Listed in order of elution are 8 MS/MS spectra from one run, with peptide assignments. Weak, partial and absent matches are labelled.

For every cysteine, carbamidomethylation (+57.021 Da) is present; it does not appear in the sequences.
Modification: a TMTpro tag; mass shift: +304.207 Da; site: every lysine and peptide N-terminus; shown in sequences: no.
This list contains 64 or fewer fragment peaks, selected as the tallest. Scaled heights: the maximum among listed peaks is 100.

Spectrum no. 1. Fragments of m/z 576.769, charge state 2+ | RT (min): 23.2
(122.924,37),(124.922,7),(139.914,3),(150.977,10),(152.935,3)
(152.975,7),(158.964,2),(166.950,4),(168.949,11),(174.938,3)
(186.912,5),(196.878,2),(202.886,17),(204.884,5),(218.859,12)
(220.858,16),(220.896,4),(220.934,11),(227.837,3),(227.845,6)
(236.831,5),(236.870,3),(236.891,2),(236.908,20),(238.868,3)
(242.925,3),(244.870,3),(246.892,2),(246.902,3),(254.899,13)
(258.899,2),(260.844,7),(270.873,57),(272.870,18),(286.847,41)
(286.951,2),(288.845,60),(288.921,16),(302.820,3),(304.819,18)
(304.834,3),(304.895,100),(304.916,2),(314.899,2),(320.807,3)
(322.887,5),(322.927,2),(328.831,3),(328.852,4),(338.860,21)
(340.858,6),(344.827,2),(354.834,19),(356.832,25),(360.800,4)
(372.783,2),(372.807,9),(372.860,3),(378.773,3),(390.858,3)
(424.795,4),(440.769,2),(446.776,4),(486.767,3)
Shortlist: not identified

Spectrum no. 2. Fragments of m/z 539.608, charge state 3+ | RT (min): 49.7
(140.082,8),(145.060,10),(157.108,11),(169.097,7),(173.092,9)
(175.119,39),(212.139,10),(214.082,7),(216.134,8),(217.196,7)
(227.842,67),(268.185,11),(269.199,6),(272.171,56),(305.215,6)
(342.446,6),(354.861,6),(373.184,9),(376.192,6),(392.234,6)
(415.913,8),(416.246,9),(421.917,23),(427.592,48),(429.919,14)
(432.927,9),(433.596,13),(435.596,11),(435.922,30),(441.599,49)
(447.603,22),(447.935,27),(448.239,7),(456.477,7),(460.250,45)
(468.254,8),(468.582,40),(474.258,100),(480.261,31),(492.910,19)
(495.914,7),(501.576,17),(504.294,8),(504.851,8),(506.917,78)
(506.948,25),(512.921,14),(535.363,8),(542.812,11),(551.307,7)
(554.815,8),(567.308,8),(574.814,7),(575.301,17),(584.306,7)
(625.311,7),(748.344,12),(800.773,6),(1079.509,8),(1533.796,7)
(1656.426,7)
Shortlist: unidentified

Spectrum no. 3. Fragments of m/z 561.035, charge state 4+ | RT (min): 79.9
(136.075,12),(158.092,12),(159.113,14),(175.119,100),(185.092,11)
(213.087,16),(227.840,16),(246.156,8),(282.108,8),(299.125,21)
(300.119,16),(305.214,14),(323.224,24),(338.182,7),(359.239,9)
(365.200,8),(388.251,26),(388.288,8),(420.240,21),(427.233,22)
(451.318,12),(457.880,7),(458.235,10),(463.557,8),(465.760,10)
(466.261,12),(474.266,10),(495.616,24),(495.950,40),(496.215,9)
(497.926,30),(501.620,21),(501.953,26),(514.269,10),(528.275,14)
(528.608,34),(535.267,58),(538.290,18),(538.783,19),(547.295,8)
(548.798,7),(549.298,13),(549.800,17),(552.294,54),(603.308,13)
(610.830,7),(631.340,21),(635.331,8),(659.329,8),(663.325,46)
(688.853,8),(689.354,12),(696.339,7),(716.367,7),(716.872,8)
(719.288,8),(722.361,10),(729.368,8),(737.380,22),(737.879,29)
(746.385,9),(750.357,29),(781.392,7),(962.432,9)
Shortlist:
1. DDQSPDSVPERPRPADR - 90%
Explained peaks:
m/z 175.119: y(1)
m/z 458.235: y(4)
m/z 547.295: y(9)²⁺
m/z 365.200: y(9)³⁺
m/z 427.233: y(11)³⁺
m/z 746.385: y(13)²⁺
m/z 497.926: y(13)³⁺
m/z 420.240: b(1)
m/z 535.267: b(2)
m/z 663.325: b(3)
m/z 750.357: b(4)
m/z 962.432: b(6)
m/z 158.092: y(1)-NH3
m/z 538.290: y(9)-H2O²⁺
m/z 538.783: y(9)-NH3²⁺
m/z 631.340: y(11)-H2O²⁺
m/z 688.853: y(12)-H2O²⁺
m/z 737.380: y(13)-H2O²⁺
m/z 737.879: y(13)-NH3²⁺
m/z 781.392: y(14)-NH3²⁺
m/z 635.331: a(3)
m/z 722.361: a(4)
m/z 185.092: int(SP)
m/z 213.087: int(PD)
m/z 282.108: int(SPD-H2O)
m/z 300.119: int(SPD)
m/z 305.214: cleaved tag
m/z 689.354: y(12)-H2O²⁺ isotope

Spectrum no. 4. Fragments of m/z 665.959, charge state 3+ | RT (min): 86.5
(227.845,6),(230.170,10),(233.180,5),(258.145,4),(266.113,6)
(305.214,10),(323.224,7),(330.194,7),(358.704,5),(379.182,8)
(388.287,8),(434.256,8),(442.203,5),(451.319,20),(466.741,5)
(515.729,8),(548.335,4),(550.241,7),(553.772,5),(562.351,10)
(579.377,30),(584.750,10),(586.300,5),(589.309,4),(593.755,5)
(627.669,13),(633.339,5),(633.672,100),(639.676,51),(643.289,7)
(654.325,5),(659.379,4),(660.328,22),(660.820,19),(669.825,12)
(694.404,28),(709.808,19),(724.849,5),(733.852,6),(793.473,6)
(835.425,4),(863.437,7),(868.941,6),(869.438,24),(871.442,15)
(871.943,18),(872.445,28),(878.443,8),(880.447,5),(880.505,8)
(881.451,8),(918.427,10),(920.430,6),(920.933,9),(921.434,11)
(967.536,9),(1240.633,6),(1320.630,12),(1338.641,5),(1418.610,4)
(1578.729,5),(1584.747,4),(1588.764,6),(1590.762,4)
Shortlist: unidentified

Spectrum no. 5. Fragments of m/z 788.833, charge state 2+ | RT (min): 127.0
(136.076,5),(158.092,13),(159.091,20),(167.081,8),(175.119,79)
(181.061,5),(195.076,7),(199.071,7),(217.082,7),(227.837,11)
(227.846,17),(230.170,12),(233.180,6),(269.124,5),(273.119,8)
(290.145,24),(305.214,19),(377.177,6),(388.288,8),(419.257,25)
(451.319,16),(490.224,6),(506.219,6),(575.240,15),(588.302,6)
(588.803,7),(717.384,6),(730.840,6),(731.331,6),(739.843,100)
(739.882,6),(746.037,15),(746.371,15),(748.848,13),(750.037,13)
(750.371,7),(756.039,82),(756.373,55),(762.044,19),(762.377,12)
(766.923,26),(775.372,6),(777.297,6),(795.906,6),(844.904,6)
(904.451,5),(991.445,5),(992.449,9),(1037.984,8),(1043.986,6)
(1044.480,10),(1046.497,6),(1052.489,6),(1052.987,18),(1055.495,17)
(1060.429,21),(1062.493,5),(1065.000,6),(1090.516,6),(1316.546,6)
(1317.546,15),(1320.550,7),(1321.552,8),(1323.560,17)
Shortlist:
1. NPWSDS[+79.9663]ESDR - 95%
Explained peaks:
m/z 175.119: y(1)
m/z 290.145: y(2)
m/z 377.177: y(3)
m/z 506.219: y(4)
m/z 419.257: b(1)
m/z 904.451: b(5)
m/z 158.092: y(1)-NH3
m/z 273.119: y(2)-NH3
m/z 575.240: y(5)-H3PO4
m/z 777.297: y(7)-H3PO4
m/z 1060.429: y(9)-H3PO4
m/z 739.843: parent-H3PO4²⁺
m/z 159.091: immonium W
m/z 305.214: cleaved tag

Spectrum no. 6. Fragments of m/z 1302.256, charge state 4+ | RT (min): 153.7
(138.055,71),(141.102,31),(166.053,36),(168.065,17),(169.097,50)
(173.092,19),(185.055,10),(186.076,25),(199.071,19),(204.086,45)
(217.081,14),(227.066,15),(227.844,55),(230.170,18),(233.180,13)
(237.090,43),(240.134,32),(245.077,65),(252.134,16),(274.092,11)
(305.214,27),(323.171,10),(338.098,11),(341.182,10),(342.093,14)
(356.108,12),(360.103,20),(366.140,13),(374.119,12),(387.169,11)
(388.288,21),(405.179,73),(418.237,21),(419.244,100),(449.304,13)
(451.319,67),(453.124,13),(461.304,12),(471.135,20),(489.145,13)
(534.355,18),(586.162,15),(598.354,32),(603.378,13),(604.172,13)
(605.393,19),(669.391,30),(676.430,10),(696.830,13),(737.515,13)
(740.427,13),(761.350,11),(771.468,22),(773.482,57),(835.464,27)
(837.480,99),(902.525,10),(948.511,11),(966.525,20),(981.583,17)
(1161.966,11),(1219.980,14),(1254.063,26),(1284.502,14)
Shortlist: not identified

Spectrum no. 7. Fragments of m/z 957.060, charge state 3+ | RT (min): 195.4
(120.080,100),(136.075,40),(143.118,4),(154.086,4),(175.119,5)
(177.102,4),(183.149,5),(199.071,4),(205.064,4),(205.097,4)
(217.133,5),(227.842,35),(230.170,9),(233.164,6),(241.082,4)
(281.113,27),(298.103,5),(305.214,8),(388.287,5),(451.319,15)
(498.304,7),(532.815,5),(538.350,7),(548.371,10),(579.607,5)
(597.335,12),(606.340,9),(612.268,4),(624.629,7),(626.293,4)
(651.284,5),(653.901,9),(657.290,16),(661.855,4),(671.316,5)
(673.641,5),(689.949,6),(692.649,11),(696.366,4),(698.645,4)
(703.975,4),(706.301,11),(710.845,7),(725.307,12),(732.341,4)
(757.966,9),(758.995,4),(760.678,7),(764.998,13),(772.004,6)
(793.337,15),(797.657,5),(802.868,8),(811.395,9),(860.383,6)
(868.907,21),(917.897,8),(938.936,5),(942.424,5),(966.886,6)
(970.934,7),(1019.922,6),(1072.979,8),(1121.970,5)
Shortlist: not identified

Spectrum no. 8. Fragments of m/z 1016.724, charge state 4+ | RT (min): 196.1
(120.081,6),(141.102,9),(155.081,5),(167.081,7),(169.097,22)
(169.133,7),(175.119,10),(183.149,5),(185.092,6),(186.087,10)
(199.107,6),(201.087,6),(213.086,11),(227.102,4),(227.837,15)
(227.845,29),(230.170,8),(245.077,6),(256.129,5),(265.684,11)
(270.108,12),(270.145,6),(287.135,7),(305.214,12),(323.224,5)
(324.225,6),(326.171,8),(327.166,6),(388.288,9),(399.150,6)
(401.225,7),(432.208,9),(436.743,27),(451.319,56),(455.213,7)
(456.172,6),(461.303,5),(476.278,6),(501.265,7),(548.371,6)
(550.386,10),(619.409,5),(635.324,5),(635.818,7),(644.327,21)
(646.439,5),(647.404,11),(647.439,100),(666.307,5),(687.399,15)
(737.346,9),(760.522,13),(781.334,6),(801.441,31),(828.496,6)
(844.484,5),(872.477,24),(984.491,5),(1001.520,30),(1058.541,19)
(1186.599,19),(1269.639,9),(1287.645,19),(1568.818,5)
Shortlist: unidentified

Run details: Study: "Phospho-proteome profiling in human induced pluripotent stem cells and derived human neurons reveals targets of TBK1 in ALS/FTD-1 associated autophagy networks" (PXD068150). The origin of the sample is Homo sapiens. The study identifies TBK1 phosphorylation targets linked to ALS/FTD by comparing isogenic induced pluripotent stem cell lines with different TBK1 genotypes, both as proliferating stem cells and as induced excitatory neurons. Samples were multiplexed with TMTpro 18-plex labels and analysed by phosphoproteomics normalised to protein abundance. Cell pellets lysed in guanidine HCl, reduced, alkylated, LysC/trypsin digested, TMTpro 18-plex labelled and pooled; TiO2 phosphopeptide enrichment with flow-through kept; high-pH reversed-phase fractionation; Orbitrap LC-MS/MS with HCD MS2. The sample: method: TMTpro 18-plex, Orbitrap HCD MS2. enzyme=trypsin. Fragmentation: HCD.